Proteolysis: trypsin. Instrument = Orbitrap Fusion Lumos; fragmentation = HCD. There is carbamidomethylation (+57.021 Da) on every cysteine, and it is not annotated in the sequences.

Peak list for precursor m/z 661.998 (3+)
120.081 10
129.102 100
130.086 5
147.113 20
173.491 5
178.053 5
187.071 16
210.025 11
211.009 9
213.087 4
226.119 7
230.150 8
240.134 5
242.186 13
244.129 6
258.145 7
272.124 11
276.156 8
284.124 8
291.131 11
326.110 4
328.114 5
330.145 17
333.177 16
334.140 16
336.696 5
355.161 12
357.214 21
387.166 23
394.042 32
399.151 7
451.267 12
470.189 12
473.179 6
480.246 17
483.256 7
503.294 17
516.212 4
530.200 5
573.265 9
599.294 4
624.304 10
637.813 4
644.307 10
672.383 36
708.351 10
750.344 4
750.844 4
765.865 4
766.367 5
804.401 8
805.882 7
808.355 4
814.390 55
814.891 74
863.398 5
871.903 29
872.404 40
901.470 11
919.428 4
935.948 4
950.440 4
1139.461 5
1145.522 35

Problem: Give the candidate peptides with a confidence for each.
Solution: IKDPDAAKPEDWDERAK
Posterior probability: 0.99

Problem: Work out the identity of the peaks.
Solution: y(1)-18 at 129.102 | y(14)^2 13C at 814.891 | y(14)^2 at 814.390 | y(15)^2 13C at 872.404 | y(9) at 1145.522 | y(15)^2 at 871.903 | b(3) at 357.214 | y(1) at 147.113 | y(4) at 503.294 | b(2) at 242.186 | internal PDAA at 355.161 | y(16)^3 at 624.304 | y(12)^2 at 708.351 | y(9)^2 at 573.265 | y(6) at 804.401 | internal PDA at 284.124 | internal DPDA at 399.151 | internal PDAAK at 483.256 | y(15)-17^2 at 863.398 | y(13)^2 13C at 766.367 | y(1)-17 at 130.086 | internal DPD at 328.114 | y(7) at 919.428 | y(13)^2 at 765.865 | y(16)^2 at 935.948